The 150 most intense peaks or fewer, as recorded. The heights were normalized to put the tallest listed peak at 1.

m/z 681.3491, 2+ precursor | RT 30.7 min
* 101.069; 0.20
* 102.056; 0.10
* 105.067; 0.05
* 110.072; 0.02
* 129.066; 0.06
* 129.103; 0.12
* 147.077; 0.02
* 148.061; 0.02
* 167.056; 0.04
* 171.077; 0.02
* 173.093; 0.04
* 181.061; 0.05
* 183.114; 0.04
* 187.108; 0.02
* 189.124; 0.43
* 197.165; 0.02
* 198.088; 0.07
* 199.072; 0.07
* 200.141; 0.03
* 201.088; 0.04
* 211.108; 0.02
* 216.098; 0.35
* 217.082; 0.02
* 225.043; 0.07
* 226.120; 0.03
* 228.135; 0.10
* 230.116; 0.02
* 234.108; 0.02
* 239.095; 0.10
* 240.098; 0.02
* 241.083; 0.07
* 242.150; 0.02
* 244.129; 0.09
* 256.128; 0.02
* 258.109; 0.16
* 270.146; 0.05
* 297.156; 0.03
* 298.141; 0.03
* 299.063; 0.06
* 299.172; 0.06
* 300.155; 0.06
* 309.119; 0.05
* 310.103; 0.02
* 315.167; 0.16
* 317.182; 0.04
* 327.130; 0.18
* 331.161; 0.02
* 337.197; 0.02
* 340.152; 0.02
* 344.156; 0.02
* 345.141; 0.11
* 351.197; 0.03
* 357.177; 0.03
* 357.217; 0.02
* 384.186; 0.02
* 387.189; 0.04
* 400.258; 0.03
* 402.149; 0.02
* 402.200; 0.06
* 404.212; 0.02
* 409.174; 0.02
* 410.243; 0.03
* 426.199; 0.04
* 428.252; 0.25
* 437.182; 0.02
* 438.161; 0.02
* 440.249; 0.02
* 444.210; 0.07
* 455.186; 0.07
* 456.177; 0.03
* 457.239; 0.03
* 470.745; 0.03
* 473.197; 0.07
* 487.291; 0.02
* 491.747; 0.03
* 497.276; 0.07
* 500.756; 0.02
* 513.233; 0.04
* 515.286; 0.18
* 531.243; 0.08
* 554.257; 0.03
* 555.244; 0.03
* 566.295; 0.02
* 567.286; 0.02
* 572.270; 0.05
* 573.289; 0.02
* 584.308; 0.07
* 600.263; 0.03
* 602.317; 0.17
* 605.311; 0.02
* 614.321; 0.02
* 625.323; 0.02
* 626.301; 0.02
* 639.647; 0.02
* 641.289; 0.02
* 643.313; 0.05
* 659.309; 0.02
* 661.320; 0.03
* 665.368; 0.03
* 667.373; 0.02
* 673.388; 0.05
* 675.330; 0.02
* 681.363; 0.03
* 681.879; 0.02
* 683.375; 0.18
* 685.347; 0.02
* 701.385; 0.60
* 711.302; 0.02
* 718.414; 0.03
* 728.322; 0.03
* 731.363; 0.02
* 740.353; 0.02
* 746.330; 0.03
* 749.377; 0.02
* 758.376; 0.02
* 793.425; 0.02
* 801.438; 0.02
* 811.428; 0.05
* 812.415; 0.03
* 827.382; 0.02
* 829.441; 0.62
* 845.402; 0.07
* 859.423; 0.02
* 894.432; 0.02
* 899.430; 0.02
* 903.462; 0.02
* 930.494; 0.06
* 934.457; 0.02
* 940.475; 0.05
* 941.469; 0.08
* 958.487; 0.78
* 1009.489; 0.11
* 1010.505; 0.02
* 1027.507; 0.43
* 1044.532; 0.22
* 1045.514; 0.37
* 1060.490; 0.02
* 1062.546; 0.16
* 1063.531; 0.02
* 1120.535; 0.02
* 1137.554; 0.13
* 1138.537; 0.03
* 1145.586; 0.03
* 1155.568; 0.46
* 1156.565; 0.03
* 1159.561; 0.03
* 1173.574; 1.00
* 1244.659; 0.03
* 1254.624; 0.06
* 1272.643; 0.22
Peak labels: 102.056 -> imm. E, 187.108 -> int. SV, 189.124 -> y2, 198.088 -> int. SQ-H2O, 199.072 -> int. ES-H2O, 200.141 -> int. VQ-CO, 216.098 -> int. SQ, 217.082 -> int. ES, 226.120 -> b2-H2O, 228.135 -> int. VQ, 230.116 -> int. QE-CO, 240.098 -> int. QE-H2O, 244.129 -> b2, 258.109 -> int. QE, 297.156 -> b3-H2O, 298.141 -> b3-NH3, 299.172 -> y3-H2O, 300.155 -> y3-NH3, 315.167 -> b3, 317.182 -> y3, 327.130 -> int. QES-H2O, 345.141 -> int. QES, 351.197 -> b7²⁺, 357.177 -> int. VQE, 387.189 -> y4-NH3, 400.258 -> a4, 402.200 -> int. SSVQ, 404.212 -> y4, 410.243 -> b4-H2O, 428.252 -> b4, 444.210 -> int. SVQE, 470.745 -> b9-H2O²⁺, 473.197 -> int. QESQ, 487.291 -> a5, 497.276 -> b5-H2O, 515.286 -> b5, 584.308 -> b6-H2O, 602.317 -> b6, 643.313 -> y6-H2O, 661.320 -> y6, 673.388 -> a7, 683.375 -> b7-H2O, 701.385 -> b7, 811.428 -> b8-H2O, 812.415 -> b8-NH3, 829.441 -> b8, 930.494 -> a9, 934.457 -> y9, 940.475 -> b9-H2O, 941.469 -> b9-NH3, 958.487 -> b9, 1027.507 -> b10-H2O, 1045.514 -> b10, 1145.586 -> a11, 1155.568 -> b11-H2O, 1156.565 -> b11-H2O M+1, 1173.574 -> b11, 1244.659 -> a12, 1254.624 -> b12-H2O, 1272.643 -> b12
Ranking:
#1 KDALSSVQESQVA, 0.99
Modified residues: none
Chemical formula: C56H96N16O23
Calculated mass: 1360.6834 Da
Precursor error: +0.2 ppm
Neutral mass: 1360.684 Da

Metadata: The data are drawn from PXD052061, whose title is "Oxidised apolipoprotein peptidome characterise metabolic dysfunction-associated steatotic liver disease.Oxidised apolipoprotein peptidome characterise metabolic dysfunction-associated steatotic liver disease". In terms of species, the sample is from Homo sapiens. Serum from patients with biopsy-confirmed metabolic dysfunction-associated steatotic liver disease (MASLD) and matched healthy controls was profiled by untargeted low molecular weight proteomics and peptidomics. The goal was to find circulating peptides, especially oxidised apolipoprotein fragments, that distinguish MASLD from controls and relate to disease stage and metabolic features. Sample details: material: serum. Undigested sample; no protease applied. Instrument = Q Exactive.